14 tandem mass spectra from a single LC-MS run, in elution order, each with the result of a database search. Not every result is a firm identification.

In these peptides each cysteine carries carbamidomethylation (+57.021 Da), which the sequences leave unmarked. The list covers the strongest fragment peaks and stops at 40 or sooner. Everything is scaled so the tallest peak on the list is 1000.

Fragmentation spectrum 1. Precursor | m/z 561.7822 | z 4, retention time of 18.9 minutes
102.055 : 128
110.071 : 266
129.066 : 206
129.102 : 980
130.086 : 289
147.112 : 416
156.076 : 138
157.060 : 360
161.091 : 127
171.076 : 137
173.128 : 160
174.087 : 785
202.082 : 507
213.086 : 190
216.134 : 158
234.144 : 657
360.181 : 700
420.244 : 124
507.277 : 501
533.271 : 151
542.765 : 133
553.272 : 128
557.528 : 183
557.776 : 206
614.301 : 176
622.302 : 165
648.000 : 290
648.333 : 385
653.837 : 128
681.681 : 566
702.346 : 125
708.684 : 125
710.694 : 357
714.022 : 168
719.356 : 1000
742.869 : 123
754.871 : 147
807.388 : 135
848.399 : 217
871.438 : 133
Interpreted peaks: imm. E 102.055, imm. H 110.071, y1-H2O 129.102, y1-NH3 130.086, y1 147.112, a2 174.087, b2 202.082, internal-PD 213.086, y2-H2O 216.134, y2 234.144, y7++ 360.181, y4 420.244, y5 507.277, y19++++ 533.271, precursor-NH3++++ 557.528, precursor-NH3++++ iso1 557.776, y11++ 614.301, y6 622.302, y17+++ 648.000, y17+++ iso1 648.333, y18+++ 681.681, y19+++ 710.694, y7 719.356, y13++ 742.869, b13-NH3++ 754.871, y14++ 807.388, y8 848.399, y15++ 871.438
Plausible peptides:
  NSTSLKEKEHNKEPDSSVSK (99%)
Calculated monoisotopic mass: 2243.1030 Da
Precursor error: -1.5 ppm

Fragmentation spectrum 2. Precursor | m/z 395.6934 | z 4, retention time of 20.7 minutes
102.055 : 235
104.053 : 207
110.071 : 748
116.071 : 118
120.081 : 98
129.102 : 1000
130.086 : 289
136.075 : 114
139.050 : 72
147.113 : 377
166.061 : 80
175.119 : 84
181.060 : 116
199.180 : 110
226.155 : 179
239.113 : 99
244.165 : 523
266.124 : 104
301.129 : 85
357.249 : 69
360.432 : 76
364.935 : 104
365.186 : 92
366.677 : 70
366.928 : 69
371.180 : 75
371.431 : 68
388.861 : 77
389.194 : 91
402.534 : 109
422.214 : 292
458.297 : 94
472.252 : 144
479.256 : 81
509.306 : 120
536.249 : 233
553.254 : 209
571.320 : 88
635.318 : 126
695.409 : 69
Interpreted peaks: imm. E 102.055, imm. M 104.053, imm. H 110.071, y1-H2O 129.102, y1-NH3 130.086, y1 147.113, y2-H2O 226.155, y2 244.165, y3 357.249, y10+++ 402.534, y4 458.297
Plausible peptides:
  NM(+15.99)IHETNEHTLPK (90%)
Calculated monoisotopic mass: 1578.7460 Da
Precursor error: -1.0 ppm

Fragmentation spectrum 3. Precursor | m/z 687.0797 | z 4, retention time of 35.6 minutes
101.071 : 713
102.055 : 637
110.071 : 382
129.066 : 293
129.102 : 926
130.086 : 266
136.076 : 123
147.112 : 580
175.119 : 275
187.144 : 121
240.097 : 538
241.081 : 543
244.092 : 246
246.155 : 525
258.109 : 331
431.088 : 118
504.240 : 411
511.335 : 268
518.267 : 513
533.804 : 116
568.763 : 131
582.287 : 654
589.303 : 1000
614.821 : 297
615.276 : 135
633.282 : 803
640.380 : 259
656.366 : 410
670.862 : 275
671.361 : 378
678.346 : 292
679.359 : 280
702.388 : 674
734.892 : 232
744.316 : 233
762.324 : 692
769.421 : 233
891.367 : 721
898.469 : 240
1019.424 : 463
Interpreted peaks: imm. Q 101.071, imm. E 102.055, y1 175.119, y2 246.155, y4 504.240, b4 511.335, y5-H2O 615.276, y5 633.282, b5 640.380, b11++ 670.862, b11++ iso1 671.361, b12++ 734.892, y6-H2O 744.316, y6 762.324, b6 769.421, y7 891.367, b7 898.469, y8 1019.424
Plausible peptides:
  IRQLEEEKNSLQEQQEEEEEAR at M+1 (90%)
Calculated monoisotopic mass: 2743.2897 Da

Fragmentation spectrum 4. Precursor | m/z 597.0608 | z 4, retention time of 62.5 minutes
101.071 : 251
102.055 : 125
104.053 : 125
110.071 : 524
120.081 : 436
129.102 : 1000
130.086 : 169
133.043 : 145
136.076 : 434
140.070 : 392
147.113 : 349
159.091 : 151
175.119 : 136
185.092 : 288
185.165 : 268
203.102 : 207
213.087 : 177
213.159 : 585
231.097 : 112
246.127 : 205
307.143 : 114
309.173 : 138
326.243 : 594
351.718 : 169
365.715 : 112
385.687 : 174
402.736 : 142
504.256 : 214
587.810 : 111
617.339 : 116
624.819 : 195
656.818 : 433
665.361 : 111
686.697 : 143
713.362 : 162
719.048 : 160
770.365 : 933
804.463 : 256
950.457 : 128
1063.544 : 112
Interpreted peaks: imm. Q 101.071, a1 102.055, imm. M 104.053, imm. H 110.071, y1-H2O 129.102, y1-NH3 130.086, y1 147.113, a2 203.102, b2-H2O 213.087, b2 231.097, internal-PPTAH 504.256, internal-PPTAHL 617.339, y11-CH4SO++ 624.819, y11++ 656.818, y18+++ 686.697, y12++ 713.362, y19+++ 719.048
Plausible peptides:
  ETPPTAHLILPEQHM(+15.99)SLAQQK (90%)
Calculated monoisotopic mass: 2384.2158 Da
Precursor error: -0.7 ppm

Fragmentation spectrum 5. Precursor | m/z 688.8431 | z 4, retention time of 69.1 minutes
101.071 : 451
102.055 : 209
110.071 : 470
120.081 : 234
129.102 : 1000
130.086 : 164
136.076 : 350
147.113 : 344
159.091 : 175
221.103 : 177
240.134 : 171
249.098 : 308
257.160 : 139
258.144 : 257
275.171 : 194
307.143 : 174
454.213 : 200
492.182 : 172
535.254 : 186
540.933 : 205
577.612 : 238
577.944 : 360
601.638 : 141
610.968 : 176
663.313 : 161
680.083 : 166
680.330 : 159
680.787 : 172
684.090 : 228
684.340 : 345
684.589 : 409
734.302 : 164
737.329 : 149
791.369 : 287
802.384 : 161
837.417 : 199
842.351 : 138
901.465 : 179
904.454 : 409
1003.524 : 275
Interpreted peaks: a1 101.071, imm. E 102.055, imm. H 110.071, y1-H2O 129.102, y1-NH3 130.086, imm. Y 136.076, y1 147.113, b2-NH3 249.098, y2-H2O 257.160, y2-NH3 258.144, y2 275.171, b4-NH3 492.182, y4 535.254, b13+++ 540.933, y5 663.313, precursor-H2O++++ 684.090, precursor-NH3++++ 684.340, precursor-NH3++++ iso1 684.589, y6 791.369, b13-NH3++ 802.384, y13++ 837.417, y14++ 901.465, y7 904.454, y8 1003.524
Plausible peptides:
  QHDQLEAQKLEYHQVIQQMEQK at M+1 (85%)
  something unlisted (15%)
Calculated monoisotopic mass: 2750.3446 Da

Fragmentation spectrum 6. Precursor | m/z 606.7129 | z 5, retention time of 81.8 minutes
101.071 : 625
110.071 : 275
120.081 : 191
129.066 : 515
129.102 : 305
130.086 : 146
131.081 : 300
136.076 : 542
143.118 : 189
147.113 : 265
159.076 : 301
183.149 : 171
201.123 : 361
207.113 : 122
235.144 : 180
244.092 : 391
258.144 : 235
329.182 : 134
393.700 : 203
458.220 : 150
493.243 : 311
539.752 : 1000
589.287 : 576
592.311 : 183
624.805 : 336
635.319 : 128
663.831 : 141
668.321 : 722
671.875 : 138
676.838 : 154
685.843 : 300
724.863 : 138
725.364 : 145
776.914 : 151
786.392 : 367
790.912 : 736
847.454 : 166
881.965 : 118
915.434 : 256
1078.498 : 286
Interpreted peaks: a2 101.071, imm. H 110.071, b2 129.066, y1-H2O 129.102, y1-NH3 130.086, internal-SA-CO 131.081, imm. Y 136.076, y1 147.113, internal-SA 159.076, internal-LS 201.123, b3 244.092, internal-SAV 258.144, y7++ 393.700, y8++ 458.220, y4 493.243, y9++ 539.752, y10++ 589.287, y5 592.311, y11++ 624.805, b12++ 635.319, y12++ 668.321, b13-H2O++ 676.838, b13++ 685.843, y13++ 724.863, b14-H2O++ 725.364, y7 786.392, b15++ 790.912, b16++ 847.454, b17-H2O++ 881.965, y8 915.434, y9 1078.498
Plausible peptides:
  GADINAPDKHHITPLLSAVYEGHVSCVK at M+1 (90%)
Calculated monoisotopic mass: 3027.5236 Da

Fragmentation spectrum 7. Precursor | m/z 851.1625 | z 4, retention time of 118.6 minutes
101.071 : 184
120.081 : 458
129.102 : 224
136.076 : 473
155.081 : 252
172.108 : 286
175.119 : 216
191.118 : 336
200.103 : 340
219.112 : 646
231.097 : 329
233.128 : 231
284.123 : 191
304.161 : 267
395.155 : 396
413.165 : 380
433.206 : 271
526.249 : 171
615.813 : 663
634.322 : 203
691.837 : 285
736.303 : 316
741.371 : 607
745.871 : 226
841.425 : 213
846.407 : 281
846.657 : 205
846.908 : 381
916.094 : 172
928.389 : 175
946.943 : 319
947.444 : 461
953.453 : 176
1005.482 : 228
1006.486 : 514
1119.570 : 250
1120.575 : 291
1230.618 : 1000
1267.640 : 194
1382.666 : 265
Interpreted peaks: a1 101.071, imm. F 120.081, y1-H2O 129.102, imm. Y 136.076, a2 172.108, b2 200.103, internal-TE 231.097, b3-NH3 284.123, b4-NH3 413.165, b5-NH3 526.249, y11++ 615.813, y13++ 745.871, y15++ 846.407, precursor-NH3++++ 846.657, precursor-NH3++++ iso1 846.908, b16-H2O++ 946.943, b16-H2O++ iso1 947.444, y24+++ 953.453, y18-NH3++ 1006.486, y11 1230.618
Plausible peptides:
  QATEILNEYFYSHLSNPYPSEEAKEELAK at M+1 (60%)
  something unlisted (40%)

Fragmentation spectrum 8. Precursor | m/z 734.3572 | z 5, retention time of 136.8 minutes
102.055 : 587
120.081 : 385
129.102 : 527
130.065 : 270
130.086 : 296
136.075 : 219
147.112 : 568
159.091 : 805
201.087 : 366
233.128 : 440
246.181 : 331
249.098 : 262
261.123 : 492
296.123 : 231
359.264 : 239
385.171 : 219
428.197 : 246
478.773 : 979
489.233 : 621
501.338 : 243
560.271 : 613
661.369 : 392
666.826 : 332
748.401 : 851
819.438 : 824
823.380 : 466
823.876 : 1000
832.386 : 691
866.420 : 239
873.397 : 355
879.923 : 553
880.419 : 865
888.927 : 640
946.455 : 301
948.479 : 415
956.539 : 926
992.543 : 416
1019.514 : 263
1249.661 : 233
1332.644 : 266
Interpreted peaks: imm. E 102.055, y1-H2O 129.102, y1-NH3 130.086, imm. Y 136.075, y1 147.112, internal-EA 201.087, internal-PY-CO 233.128, y2 246.181, b2-NH3 249.098, internal-PY 261.123, y3 359.264, internal-APSE 385.171, internal-PYLD 489.233, y5 501.338, internal-PYLDA 560.271, y6 661.369, y13++ 666.826, y7 748.401, y8 819.438, b14-H2O++ 823.380, b14-NH3++ 823.876, b14++ 832.386, b15-H2O++ 879.923, b15-NH3++ 880.419, b15++ 888.927, y18++ 946.455, y9 948.479, y10 1019.514, y13 1332.644
Plausible peptides:
  QHNDECKHLLSLMGIPYLDAPSEAEASCAALVK (90%)
Calculated monoisotopic mass: 3666.7480 Da
Precursor error: +0.4 ppm

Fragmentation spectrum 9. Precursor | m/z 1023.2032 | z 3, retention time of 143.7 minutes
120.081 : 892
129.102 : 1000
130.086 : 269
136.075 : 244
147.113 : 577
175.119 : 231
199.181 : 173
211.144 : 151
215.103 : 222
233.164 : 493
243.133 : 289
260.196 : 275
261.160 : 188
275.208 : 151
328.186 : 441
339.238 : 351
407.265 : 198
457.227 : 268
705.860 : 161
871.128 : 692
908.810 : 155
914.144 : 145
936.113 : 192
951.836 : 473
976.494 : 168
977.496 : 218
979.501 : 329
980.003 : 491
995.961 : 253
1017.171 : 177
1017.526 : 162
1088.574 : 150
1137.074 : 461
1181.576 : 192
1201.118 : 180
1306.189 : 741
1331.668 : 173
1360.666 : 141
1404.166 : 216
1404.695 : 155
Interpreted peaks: imm. F 120.081, y1-H2O 129.102, y1-NH3 130.086, y1 147.113, internal-PL 211.144, b2 215.103, internal-FL-CO 233.164, internal-LE 243.133, y2 260.196, internal-FL 261.160, b3 328.186, internal-PLK 339.238, y3 407.265, b4 457.227, y23+++ 914.144, y24+++ 951.836, y16++ 979.501, y16++ iso1 980.003, precursor-NH3+++ 1017.526, y19++ 1137.074, y20++ 1201.118, y22++ 1306.189, y11 1360.666, b24++ 1404.695
Plausible peptides:
  VDLEPLKSLDQEIARPLENENQEFLK (90%)
Calculated monoisotopic mass: 3066.5873 Da
Precursor error: +0.1 ppm

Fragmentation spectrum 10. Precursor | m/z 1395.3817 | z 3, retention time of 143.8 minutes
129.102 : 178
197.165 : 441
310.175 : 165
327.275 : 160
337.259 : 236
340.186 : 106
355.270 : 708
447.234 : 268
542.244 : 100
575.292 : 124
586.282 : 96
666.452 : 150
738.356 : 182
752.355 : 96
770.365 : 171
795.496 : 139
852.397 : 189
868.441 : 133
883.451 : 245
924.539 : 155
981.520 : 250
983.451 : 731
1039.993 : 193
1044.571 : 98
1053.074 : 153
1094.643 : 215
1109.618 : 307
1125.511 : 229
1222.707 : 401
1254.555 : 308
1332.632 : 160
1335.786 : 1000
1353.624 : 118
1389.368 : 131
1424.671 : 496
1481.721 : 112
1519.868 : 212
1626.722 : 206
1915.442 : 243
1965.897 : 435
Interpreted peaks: y1-H2O 129.102, y2 310.175, a3 327.275, b3-H2O 337.259, internal-PLE 340.186, b3 355.270, y3 447.234, internal-PLESD 542.244, y4 575.292, internal-PTATSQ 586.282, b6 666.452, y5 738.356, b7 795.496, y6 852.397, b8 924.539, y16++ 983.451, y17++ 1039.993, b20-NH3++ 1044.571, b20++ 1053.074, b10 1094.643, b21++ 1109.618, y8 1125.511, b11 1222.707, y9 1254.555, y23++ 1332.632, b12 1335.786, y10 1353.624, precursor-NH3+++ 1389.368, y11 1424.671, b14 1519.868, y13 1626.722, y16 1965.897
Plausible peptides:
  KIIPTLEEGLQLPSPTATSQLPLESDAVECLNYQHYK at M+1 (90%)
Calculated monoisotopic mass: 4182.1195 Da

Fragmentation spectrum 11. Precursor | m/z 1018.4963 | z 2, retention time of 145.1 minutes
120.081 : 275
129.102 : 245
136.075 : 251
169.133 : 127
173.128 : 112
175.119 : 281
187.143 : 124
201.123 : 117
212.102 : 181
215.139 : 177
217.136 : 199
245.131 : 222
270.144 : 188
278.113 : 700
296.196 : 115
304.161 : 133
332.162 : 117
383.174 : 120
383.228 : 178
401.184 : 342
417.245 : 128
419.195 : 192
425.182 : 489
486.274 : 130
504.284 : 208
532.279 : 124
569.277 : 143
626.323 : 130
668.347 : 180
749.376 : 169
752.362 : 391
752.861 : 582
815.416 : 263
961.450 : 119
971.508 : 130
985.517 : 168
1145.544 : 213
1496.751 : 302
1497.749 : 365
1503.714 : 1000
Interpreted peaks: imm. F 120.081, internal-SL-CO 173.128, y1 175.119, internal-SL 201.123, internal-PN 212.102, a2 217.136, b2 245.131, y2 304.161, b3 332.162, b4-H2O 401.184, y3 417.245, b4 419.195, a5 504.284, b5 532.279, y5 668.347, y12++ 752.362, y12++ iso1 752.861, y6 815.416, y16++ 961.450, y8 985.517, y9 1145.544, y12 1503.714
Plausible peptides:
  LMSSLPNFCGIFNHLER at M+1 (90%)
Calculated monoisotopic mass: 2033.9815 Da

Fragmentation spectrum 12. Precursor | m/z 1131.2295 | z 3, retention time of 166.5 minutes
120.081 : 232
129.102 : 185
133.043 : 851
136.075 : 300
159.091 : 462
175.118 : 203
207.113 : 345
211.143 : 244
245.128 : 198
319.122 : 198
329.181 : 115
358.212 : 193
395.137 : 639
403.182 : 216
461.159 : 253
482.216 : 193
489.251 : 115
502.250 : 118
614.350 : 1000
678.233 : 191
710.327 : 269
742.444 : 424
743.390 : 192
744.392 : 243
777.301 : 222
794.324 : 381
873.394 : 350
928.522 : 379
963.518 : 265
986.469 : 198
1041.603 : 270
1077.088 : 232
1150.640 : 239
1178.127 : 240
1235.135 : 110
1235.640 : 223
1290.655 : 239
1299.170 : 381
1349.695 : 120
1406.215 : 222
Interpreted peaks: imm. F 120.081, y1-H2O 129.102, imm. C(cam) 133.043, imm. W 159.091, a2 207.113, internal-LTGG 329.181, b3 395.137, internal-CWN 461.159, y6 614.350, b5-NH3 678.233, y7 742.444, b6-NH3 777.301, b6 794.324, y8 928.522, y18++ 963.518, y9 1041.603, y23++ 1235.135, y23++ iso1 1235.640, y24-NH3++ 1290.655, y24++ 1299.170
Plausible peptides:
  SFCWNVQDDSLLTGGEDAQLLLWKPGAIEK at M+1 (90%)
Calculated monoisotopic mass: 3389.6602 Da

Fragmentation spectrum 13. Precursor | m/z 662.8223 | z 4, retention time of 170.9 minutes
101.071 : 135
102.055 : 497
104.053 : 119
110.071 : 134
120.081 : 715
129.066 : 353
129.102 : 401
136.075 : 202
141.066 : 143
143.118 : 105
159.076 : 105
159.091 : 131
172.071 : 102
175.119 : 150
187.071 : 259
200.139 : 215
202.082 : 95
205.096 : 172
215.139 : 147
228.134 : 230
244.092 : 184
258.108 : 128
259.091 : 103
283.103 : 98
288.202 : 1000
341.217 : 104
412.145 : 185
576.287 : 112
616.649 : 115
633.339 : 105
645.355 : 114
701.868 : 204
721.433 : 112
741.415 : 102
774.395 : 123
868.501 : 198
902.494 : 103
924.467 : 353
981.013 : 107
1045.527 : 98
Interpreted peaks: a2 101.071, imm. E 102.055, imm. M 104.053, imm. H 110.071, b2 129.066, imm. Y 136.075, internal-GE-CO 159.076, internal-GN 172.071, y1 175.119, internal-GE 187.071, internal-SN 202.082, internal-NE 244.092, b3 258.108, internal-EE 259.091, y2 288.202, b5-NH3 412.145, y15+++ 616.649, y10++ 633.339, y5 645.355, y11++ 701.868, y6 774.395, y7 902.494, y15++ 924.467, y16++ 981.013, y17++ 1045.527
Plausible peptides:
  AGEGNEEISNMIHSYIKEIEDLR at M+1 (90%)
Calculated monoisotopic mass: 2646.2595 Da

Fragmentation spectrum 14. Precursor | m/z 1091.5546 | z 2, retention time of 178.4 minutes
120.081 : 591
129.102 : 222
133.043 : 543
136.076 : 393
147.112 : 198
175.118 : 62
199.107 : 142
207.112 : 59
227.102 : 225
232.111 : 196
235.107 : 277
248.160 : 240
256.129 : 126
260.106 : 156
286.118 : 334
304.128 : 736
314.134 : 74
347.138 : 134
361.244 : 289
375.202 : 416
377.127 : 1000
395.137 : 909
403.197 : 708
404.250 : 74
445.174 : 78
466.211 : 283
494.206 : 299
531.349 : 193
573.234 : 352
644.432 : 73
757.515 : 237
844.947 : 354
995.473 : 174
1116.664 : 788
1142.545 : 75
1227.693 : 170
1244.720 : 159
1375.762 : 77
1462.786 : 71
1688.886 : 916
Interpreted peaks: imm. F 120.081, y1-H2O 129.102, imm. C(cam) 133.043, y1 147.112, internal-PE-CO 199.107, a2 207.112, internal-PE 227.102, internal-CV-CO 232.111, b2 235.107, internal-CV 260.106, internal-PES 314.134, internal-SCV 347.138, y3 361.244, b3-H2O 377.127, b3 395.137, internal-PESM 445.174, a4 466.211, b4 494.206, y5 531.349, internal-PESMQ 573.234, y6 644.432, y7 757.515, y15++ 844.947, y10 1116.664, y11-NH3 1227.693, y11 1244.720, y12 1375.762, y13 1462.786, y15 1688.886
Plausible peptides:
  FSCVPESMQPFDLLGITIK (99%)
Calculated monoisotopic mass: 2181.0850 Da
Precursor error: +4.4 ppm

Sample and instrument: Sample from Homo sapiens. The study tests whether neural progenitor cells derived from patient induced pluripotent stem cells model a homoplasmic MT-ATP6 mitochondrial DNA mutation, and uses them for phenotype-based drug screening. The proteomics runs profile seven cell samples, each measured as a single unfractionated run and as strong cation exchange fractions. Experimental condition: method: strong cation exchange fractionation; extract: strong cation exchange peptide fraction; fraction: SCX fraction X. Proteins were cut into peptides with trypsin. Fragmentation was carried out by HCD.